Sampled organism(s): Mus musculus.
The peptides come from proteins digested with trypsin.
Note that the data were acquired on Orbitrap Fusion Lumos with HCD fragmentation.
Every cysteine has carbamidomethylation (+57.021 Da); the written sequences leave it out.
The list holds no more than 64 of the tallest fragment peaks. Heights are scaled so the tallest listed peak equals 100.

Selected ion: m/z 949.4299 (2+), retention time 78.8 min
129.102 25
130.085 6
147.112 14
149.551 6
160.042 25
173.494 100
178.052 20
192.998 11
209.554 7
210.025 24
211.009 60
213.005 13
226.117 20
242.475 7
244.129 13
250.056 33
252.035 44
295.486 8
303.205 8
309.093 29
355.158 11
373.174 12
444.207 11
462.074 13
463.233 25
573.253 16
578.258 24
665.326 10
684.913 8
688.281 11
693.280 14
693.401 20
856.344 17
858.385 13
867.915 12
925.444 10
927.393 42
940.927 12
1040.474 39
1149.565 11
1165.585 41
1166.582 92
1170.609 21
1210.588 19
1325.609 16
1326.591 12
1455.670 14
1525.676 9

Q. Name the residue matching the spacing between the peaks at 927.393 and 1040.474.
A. For a gap of 113.081, the match is leucine or isoleucine (L/I), with residue mass 113.084.

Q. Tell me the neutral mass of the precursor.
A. Take the m/z, subtract 1.00728, multiply what remains by 2, and you get 1896.845 Da.

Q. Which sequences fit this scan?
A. DKEAEDGIIAYDDCGVK
Probability: 99%
Could also be: none close

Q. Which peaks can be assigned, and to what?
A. 129.102 is y1-H2O+, 130.085 is y1-NH3+, 147.112 is y1+, 226.117 is b2-H2O+, 244.129 is b2+, 303.205 is y3+, 355.158 is b3-H2O+, 373.174 is b3+, 444.207 is b4+, 463.233 is y4+, 573.253 is b5+, 578.258 is y5+, 688.281 is b6+, 693.280 is y6+, 856.344 is y7+, 858.385 is b8+, 927.393 is y8+, 940.927 is parent-NH3++, 1040.474 is y9+, 1210.588 is y11+, 1325.609 is y12+, 1525.676 is y14+

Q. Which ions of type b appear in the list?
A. b2, b3, b4, b5, b6 and b8.

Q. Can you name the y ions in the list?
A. y1, y3, y4, y5, y6, y7, y8, y9, y11, y12 and y14.

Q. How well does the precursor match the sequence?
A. Calculated m/z 949.4278 implies an error of +2.2 ppm.

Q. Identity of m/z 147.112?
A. m/z 147.112 is y1+: the last residue (K), charge 1+.